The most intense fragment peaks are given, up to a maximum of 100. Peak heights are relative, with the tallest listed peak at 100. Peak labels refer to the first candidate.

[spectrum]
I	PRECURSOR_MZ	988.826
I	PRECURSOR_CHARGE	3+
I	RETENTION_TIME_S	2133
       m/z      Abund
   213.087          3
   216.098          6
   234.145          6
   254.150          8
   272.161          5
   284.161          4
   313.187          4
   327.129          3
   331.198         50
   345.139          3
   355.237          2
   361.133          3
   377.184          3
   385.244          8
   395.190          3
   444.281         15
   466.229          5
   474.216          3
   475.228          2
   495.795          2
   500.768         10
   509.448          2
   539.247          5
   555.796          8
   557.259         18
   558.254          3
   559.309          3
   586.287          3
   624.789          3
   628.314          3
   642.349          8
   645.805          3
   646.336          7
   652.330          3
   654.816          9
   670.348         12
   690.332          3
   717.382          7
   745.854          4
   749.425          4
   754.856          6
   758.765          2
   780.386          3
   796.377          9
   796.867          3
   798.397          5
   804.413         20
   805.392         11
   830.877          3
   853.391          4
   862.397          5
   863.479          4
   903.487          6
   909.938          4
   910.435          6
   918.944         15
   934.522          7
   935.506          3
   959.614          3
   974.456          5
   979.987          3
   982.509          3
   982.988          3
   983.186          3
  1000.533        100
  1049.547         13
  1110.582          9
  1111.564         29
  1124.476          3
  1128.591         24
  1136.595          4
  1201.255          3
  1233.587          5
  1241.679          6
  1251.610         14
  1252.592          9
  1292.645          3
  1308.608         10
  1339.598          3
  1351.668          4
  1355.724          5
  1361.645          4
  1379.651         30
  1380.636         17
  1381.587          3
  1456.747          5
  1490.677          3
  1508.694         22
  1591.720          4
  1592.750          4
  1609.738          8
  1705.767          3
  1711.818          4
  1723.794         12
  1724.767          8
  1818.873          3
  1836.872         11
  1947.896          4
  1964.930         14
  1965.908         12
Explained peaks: 216.098 internal-TN, 234.145 y2, 254.150 b3-H2O, 272.161 b3, 284.161 internal-PVS, 313.187 y3-H2O, 327.129 internal-ETN-H2O, 331.198 y3, 345.139 internal-ETN, 361.133 internal-SASD, 385.244 b4, 444.281 y4, 500.768 y10 2+, 555.796 y11-H2O 2+, 557.259 internal-PVSASD, 559.309 y5, 645.805 b14-H2O 2+, 646.336 y6, 654.816 b14 2+, 690.332 b15 2+, 717.382 y7, 745.854 b16-H2O 2+, 749.425 b7, 754.856 b16 2+, 796.377 b17-H2O 2+, 796.867 b17-NH3 2+, 804.413 y8, 805.392 b17 2+, 853.391 b18-H2O 2+, 862.397 b18 2+, 863.479 b9, 903.487 y9, 909.938 b19-H2O 2+, 910.435 b19-NH3 2+, 918.944 b19 2+, 934.522 b10, 974.456 b20-NH3 2+, 982.509 y10-H2O, 982.988 b20 2+, 1000.533 y10, 1049.547 b11, 1110.582 y11-H2O, 1111.564 y11-NH3, 1128.591 y11, 1233.587 b13-H2O, 1241.679 y12, 1251.610 b13, 1252.592 b26-NH3 2+, 1308.608 b14, 1351.668 a15, 1355.724 y13, 1361.645 b15-H2O, 1379.651 b15, 1456.747 y14, 1490.677 b16-H2O, 1508.694 b16, 1591.720 b17-H2O, 1592.750 b17-NH3, 1609.738 b17, 1705.767 b18-H2O, 1723.794 b18, 1818.873 b19-H2O, 1836.872 b19, 1947.896 b20-NH3, 1964.930 b20
Best candidate: ASILLNHGGADSDGAETNIQPVSASDIPSK - very strong, 99%
Modified residues: none
Formula: C124H202N36O48
Monoisotopic mass: 2963.4472 Da
Intensity explained: 81%
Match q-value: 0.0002
Organism: Anaerostipes caccae
Residues the ladder does not order: A1-I3, L5-H7, S12-D13, S29-K30

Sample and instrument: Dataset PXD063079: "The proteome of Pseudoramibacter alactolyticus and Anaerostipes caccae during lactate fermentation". The study covers Anaerostipes caccae and Pseudoramibacter alactolyticus. The sample: material: cells; time: mid-exponential phase. The digestion used trypsin. Peptides were fragmented with HCD and the spectra were recorded on Q Exactive.